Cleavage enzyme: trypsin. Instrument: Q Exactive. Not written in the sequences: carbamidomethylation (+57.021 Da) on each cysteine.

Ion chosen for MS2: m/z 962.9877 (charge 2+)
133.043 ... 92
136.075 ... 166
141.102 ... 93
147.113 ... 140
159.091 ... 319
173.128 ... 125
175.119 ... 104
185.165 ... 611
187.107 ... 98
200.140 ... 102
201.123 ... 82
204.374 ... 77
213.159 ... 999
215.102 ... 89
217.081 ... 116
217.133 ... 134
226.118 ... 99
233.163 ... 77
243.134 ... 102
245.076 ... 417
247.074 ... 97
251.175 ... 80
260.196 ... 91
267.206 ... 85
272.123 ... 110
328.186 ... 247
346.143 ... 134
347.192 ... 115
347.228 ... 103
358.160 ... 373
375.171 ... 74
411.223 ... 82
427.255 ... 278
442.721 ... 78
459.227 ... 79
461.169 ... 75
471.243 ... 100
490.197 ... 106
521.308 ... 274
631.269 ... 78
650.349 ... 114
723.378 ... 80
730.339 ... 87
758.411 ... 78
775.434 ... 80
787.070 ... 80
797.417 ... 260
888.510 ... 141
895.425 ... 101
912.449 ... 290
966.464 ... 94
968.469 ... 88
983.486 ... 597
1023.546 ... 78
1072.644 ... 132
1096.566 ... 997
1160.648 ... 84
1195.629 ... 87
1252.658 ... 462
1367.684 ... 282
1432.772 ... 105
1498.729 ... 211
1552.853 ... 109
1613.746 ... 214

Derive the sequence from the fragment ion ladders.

With a charge of 2+, the precursor at m/z 962.9877 amounts to 1923.961 Da as a neutral molecule.

y ions read from the C-terminal end; the starting point is water plus a proton (19.018):
y1 147.113: +128.095 = K
y2 260.196: +113.083 = L/I
y? 521.308: +261.112 = a gap, perhaps F + N
y? 650.349: +129.041 = E
y? 797.417: +147.068 = F
y? 912.449: +115.032 = D
y? 983.486: +71.037 = A
y? 1096.566: +113.080 = L/I
y? 1195.629: +99.063 = V
y? 1252.658: +57.029 = G
y? 1367.684: +115.026 = D
y? 1498.729: +131.045 = M
y? 1613.746: +115.017 = D
Gap between the last y ion and the whole peptide (MH+): 311.22 = a gap, not read here

With a proton (1.007) as the starting point, the b ladder from the N-terminus reads:
b2 213.159: +212.152 = a gap, perhaps L/I + V
b4 427.255: +214.096 = a gap, perhaps D + V
b? 730.339: +303.084 = a gap, not read here

b 213.159 plus y 1613.746 differs from the neutral mass plus two protons by 99.07 = V

These steps get as far as [212.152 Da]VDMDGVLADFE[261.112 Da]LK, leaving the gaps open. Read L as L or I.

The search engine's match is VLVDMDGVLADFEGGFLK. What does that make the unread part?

212.152 = VL (calculated 212.152)
261.112 = GGF (calculated 261.111)
The whole peptide comes to 1923.965 Da, against 1923.961 measured.

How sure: 0.99
Peak assignments:
147.113  y1
260.196  y2
521.308  y5
650.349  y6
797.417  y7
912.449  y8
983.486  y9
1096.566  y10
1195.629  y11
1252.658  y12
1367.684  y13
1498.729  y14
1613.746  y15
213.159  b2
427.255  b4
730.339  b7
895.425  y8-NH3
966.464  y9-NH3
185.165  a2
187.107  int VD-CO
215.102  int VD
247.074  int DM
272.123  int DGV
328.186  int LVD
346.143  int VDM
459.227  int LVDM
461.169  int VDMD